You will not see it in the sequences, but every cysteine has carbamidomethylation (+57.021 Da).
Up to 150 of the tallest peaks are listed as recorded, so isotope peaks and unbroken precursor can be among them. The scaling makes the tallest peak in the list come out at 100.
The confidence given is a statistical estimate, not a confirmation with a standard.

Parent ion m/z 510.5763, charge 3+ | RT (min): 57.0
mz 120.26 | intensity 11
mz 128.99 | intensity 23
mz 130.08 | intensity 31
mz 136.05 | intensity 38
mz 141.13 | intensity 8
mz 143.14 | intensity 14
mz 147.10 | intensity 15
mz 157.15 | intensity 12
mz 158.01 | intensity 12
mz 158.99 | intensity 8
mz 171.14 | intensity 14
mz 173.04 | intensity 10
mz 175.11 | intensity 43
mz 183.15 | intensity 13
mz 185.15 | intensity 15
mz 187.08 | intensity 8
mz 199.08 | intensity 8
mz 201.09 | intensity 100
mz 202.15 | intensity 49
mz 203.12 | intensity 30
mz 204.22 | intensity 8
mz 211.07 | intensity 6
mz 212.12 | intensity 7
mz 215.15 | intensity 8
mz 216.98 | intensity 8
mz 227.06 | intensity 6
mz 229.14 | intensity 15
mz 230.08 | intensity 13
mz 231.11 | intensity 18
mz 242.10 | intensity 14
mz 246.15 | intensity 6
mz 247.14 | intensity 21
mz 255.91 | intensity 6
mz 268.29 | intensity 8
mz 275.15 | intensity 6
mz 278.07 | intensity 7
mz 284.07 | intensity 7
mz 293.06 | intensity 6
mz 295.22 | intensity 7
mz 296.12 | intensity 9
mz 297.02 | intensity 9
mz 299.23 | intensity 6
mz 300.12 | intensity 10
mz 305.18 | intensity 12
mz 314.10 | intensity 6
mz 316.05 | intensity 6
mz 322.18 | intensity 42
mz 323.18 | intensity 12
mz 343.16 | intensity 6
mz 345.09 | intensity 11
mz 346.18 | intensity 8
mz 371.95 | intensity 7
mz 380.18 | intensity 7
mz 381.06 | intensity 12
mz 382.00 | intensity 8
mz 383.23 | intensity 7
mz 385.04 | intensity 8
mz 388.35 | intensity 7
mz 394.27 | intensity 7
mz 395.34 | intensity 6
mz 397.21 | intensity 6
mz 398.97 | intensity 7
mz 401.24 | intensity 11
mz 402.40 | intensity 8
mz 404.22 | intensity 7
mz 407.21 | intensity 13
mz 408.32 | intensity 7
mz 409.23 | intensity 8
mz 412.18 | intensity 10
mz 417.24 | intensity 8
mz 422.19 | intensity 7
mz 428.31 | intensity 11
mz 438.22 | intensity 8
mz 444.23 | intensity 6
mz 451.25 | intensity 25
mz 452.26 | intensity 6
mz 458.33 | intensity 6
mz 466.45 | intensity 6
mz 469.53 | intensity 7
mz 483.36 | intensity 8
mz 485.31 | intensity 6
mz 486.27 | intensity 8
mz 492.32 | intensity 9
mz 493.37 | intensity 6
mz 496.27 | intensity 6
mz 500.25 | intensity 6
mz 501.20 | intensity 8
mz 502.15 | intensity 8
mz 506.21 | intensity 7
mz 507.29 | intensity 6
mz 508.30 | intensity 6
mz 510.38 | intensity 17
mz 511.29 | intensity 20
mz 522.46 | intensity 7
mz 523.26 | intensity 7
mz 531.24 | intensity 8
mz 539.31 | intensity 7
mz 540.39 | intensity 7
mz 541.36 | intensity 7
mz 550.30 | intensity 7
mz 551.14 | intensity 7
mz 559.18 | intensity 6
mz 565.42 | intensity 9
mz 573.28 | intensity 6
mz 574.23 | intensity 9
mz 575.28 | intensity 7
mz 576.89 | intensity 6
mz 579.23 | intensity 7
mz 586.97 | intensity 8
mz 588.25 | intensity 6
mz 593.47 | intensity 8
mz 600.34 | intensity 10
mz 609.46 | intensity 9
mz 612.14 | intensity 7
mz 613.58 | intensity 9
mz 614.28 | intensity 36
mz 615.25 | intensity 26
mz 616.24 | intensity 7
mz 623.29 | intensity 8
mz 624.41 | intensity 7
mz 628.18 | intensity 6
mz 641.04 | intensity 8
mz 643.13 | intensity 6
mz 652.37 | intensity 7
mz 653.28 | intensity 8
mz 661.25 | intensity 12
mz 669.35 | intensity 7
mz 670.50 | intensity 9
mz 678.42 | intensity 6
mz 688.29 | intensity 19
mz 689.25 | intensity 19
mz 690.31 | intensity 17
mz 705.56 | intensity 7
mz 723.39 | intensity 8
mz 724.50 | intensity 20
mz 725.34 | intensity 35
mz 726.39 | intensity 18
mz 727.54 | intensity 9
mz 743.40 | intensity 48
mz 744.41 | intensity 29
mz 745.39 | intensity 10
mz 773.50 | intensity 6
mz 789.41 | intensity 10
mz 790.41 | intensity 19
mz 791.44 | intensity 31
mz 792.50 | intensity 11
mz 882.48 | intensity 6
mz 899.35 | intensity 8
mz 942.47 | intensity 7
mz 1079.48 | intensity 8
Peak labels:
- 175.11: y1
- 322.18: y2
- 451.25: y3
- 614.28: y4
- 743.40: y5
- 899.35: y7
- 579.23: y9(2+)
- 502.15: b5
- 688.29: b7
- 1079.48: b10
- 157.15: y1-18
- 305.18: y2-17
- 725.34: y5-18
- 242.10: b3-18
- 531.24: b10-18(2+)
- 136.05: Y immonium
- 452.26: y3 M+1
- 726.39: y5-18 M+1
- 744.41: y5 M+1
Possible peptides:
1) TTGLEEGVEYEFR	99%
Modifications: none; Intensity explained: 23%; Cleavages seen: 9 of 12; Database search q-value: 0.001; Protein: Titin (TTN, Q8WZ42)

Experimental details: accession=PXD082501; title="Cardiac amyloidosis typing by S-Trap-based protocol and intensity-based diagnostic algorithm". The biological material was derived from Homo sapiens. Recorded for this sample: material: endomyocardial biopsy, amyloid-rich microdissected area; clinical group: cardiac amyloidosis; extract: S-Trap tryptic digest. Cleavage enzyme: trypsin. How were the spectra acquired? On Orbitrap Fusion, using HCD. MS2 resolution: low (0.5 m/z tolerance).